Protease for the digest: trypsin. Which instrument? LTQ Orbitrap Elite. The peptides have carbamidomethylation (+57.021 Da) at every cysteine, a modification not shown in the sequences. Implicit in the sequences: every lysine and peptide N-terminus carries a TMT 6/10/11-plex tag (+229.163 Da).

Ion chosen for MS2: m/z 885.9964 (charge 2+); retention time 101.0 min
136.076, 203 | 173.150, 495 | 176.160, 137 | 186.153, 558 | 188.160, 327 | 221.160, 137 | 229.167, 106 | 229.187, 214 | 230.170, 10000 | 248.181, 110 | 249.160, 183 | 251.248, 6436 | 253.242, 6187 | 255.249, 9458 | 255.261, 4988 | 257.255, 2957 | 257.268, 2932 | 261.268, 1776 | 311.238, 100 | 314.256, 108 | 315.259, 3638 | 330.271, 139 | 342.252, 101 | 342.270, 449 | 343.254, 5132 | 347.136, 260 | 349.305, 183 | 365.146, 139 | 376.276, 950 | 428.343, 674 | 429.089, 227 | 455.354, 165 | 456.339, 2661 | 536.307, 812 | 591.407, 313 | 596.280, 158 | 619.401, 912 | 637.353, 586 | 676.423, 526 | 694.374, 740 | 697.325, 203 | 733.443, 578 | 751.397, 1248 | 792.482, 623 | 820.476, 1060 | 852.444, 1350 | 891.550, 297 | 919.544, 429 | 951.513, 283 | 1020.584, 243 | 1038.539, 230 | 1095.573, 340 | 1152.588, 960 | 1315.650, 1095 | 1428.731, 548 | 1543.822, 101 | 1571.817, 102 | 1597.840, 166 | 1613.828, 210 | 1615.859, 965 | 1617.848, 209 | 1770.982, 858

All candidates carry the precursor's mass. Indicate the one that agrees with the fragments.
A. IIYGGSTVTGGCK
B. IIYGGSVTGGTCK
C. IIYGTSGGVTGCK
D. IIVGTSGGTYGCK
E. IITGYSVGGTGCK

Option B, IIYGGSVTGGTCK.

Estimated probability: 99%
What each peak is:
- 136.076: immonium Y
- 230.170: whole tag
- 315.259: a1
- 343.254: b1
- 365.146: int YGGS
- 376.276: y1
- 428.343: a2
- 456.339: b2
- 536.307: y2
- 591.407: a3
- 619.401: b3
- 637.353: y3
- 676.423: b4
- 694.374: y4
- 733.443: b5
- 751.397: y5
- 792.482: a6
- 820.476: b6
- 852.444: y6
- 891.550: a7
- 919.544: b7
- 951.513: y7
- 1020.584: b8
- 1038.539: y8
- 1095.573: y9
- 1152.588: y10
- 1315.650: y11
- 1428.731: y12
- 1770.982: p